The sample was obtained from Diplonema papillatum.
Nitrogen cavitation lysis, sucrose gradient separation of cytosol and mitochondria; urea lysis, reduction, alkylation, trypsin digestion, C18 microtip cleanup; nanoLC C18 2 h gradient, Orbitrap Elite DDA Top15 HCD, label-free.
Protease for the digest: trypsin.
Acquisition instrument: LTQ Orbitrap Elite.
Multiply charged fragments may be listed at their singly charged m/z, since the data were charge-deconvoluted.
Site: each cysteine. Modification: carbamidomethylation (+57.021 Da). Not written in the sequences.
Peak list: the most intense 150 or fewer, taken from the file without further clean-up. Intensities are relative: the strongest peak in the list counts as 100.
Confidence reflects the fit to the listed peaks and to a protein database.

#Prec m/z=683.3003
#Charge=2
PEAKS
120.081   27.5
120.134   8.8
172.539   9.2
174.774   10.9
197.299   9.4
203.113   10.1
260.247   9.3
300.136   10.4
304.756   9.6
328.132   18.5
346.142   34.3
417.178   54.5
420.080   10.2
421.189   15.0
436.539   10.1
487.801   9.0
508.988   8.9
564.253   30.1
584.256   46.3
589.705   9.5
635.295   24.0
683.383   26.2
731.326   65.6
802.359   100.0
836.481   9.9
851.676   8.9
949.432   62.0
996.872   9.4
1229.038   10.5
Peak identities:
120.081	imm. F
328.132	b3-18
346.142	b3
417.178	b4
421.189	y3
564.253	b5
584.256	y4
635.295	b6
731.326	y5
802.359	y6
949.432	y7
ID: (-17.03)-QSFAFAFYMDR
Est. probability: 0.99
Alternative assignments: none
Precursor error: +0.1 ppm; Matched intensity: 72%; Protein: Elongation factor 1 alpha-like protein (C1K9U9); Position in protein: 43-53; Residues whose order the peaks leave open: Q1-F3, M9-R11